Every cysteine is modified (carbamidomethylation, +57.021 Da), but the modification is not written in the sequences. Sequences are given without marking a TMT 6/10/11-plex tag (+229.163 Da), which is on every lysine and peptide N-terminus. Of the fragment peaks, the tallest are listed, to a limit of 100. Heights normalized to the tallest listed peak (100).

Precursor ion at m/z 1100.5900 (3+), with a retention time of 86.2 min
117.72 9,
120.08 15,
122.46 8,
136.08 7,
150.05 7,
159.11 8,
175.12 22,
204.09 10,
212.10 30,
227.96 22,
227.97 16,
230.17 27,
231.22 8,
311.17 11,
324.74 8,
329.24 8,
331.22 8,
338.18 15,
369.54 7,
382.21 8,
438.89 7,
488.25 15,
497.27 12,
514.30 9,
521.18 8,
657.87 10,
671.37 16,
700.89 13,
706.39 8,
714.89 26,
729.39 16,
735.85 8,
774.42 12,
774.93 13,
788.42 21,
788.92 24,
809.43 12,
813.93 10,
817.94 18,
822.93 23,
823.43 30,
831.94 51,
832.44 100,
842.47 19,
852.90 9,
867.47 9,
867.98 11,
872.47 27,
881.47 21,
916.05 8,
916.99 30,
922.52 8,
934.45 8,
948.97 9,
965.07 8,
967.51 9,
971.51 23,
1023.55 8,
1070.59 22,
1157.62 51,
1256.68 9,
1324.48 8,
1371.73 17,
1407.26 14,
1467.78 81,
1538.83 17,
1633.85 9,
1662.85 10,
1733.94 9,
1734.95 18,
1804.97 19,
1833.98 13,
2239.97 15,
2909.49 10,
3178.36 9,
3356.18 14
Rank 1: EEVRPGSPFISFSVAPNVSVELTNPIER
Posterior probability: 99%
Molecular formula: C145[13C]4H236N37[15N]O46; Theoretical neutral mass: 3298.7400 Da; Error: +2.5 ppm; Explained intensity: 61%; Bond coverage: 15 of 27; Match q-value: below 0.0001; Neutral mass: 3298.748 Da; Residues whose order the peaks leave open: E1-E2, V3-I10, P16-N17, T23-N24, P25-E27
Interpreted peaks:
mz,ion
175.12,y1
514.30,y4
729.39,y6
842.47,y7
971.51,y8
1070.59,y9
1157.62,y10
1256.68,y11
1467.78,y13
1538.83,y14
488.25,b2
671.37,b10²⁺
714.89,b11²⁺
788.42,b12²⁺
831.94,b13²⁺
881.47,b14²⁺
916.99,b15²⁺
497.27,y4-NH3
967.51,b7-NH3
822.93,b13-H2O²⁺
823.43,b13-NH3²⁺
872.47,b14-H2O²⁺
331.22,a1
212.10,internal PN
311.17,internal PNV
382.21,internal VAPN
120.08,imm. F
230.17,intact tag
788.92,b12²⁺ iso1
832.44,b13²⁺ iso1

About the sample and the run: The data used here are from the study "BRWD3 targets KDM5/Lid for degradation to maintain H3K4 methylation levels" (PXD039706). Derived from Drosophila melanogaster. Recorded for this sample: material: embryos; time: 18-24 h after egg laying; extract: anti-HA immunoprecipitation; mixed conditions: BRWD3-HA IP and Oregon-R control IP, 3 replicates each. Peptides were produced with trypsin as the protease. MS instrument: Orbitrap Fusion | fragmentation: HCD.